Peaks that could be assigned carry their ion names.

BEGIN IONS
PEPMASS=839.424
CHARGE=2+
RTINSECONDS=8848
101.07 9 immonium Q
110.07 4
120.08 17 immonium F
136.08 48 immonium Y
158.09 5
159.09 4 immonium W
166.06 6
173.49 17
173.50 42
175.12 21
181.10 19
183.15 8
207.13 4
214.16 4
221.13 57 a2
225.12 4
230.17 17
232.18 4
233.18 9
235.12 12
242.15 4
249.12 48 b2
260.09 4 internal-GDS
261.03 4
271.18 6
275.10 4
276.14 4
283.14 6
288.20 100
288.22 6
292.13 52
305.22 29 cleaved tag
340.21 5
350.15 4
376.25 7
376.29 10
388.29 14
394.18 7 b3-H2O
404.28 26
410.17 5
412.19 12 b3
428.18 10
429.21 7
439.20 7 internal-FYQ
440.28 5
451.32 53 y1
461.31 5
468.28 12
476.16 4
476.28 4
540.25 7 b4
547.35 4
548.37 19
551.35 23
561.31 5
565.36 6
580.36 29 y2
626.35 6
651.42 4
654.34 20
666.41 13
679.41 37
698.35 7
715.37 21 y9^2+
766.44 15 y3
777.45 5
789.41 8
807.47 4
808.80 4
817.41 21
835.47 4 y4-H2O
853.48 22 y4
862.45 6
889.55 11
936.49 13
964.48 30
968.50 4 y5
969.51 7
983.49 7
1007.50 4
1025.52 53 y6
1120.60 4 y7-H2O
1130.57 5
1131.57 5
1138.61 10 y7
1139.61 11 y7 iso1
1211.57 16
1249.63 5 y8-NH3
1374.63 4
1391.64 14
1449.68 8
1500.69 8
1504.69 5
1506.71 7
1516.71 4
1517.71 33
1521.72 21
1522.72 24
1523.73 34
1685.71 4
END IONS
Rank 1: TFYQIGDSWEK[TMTpro], 0.99
Share of listed intensity explained: 34%
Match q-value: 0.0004
Protein: Fibronectin (Fn1, P11276)
Protein positions: 568-578
Organism: Mus musculus
Neutral mass: 1676.833 Da

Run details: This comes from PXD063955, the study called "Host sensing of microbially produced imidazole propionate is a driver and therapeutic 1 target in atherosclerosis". The sample was obtained from Mus musculus. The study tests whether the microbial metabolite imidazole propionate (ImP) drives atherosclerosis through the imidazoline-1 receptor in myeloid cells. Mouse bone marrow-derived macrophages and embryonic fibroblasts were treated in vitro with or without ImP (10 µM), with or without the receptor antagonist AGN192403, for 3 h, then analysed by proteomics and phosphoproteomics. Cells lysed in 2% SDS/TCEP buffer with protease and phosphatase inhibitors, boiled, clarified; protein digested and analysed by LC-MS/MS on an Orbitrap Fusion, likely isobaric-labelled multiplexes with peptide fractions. Cleavage enzyme: trypsin. Setup: Orbitrap Fusion, HCD.